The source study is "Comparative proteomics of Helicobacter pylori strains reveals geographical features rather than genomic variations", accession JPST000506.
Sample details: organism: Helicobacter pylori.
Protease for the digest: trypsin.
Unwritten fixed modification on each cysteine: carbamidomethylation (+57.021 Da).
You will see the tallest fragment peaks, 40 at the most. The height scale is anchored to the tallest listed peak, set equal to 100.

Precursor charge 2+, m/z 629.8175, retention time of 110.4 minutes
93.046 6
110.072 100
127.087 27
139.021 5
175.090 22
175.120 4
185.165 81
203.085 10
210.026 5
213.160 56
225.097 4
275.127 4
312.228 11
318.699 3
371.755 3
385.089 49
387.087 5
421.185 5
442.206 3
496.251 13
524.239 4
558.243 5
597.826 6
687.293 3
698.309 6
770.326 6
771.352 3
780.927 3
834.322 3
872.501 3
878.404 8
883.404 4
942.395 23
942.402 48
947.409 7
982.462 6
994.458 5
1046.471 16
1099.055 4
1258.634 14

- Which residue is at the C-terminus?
  Lysine, K.

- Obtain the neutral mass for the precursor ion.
  Evaluating 2 × (m/z − 1.00728) gives 1257.620 Da.

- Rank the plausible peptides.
  1) VIVIM(ox)EHCNK 99%

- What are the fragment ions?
  imm(H) 110.072
a2 185.165
b2 213.160
b3 312.228
y3 421.185
y4 558.243
y5 687.293
y6-CH4SO 770.326
y6 834.322
y7-CH4SO 883.404
y7 947.409
y8 1046.471
parent 1258.634

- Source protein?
  Succinyl-CoA:3-ketoacid coenzyme A transferase subunit B (scoB, P56007, Helicobacter pylori), residues 135 to 144.

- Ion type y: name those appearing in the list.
  y3, y4, y5, y6, y7 and y8.

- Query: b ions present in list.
  b2 and b3.